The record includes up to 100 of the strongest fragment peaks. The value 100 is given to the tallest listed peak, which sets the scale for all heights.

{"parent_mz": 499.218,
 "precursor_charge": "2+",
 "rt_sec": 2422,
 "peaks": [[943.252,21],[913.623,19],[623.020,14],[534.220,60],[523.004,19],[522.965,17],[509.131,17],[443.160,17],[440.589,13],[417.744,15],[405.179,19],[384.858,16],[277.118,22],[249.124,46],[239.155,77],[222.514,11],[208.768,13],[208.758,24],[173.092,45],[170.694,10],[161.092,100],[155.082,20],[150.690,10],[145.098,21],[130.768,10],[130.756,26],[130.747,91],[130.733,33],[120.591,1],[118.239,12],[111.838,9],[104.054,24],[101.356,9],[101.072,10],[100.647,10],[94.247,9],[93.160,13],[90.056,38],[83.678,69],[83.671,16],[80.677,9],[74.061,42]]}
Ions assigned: 90.06 y1 | 161.09 y2 | 277.12 b2 | 405.18 b3 | 534.22 b4 | 249.12 a2 | 74.06 imm(T) | 101.07 imm(Q) | 104.05 imm(M)
Rank 1: FEQEMATAA
Certainty: 99%
Mods: none
Theoretical neutral mass: 996.4222 Da
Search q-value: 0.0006
Neutral mass: 996.421 Da

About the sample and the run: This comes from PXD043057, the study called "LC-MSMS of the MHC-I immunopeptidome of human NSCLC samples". This sample is of Homo sapiens origin. Conditions of this sample: material: lung tumor tissue; clinical group: non-small cell lung carcinoma; extract: MHC class I immunoprecipitation (W6/32), eluted peptides. Protease treatment was omitted before the peptides were measured. Mass spectrometer used: orbitrap.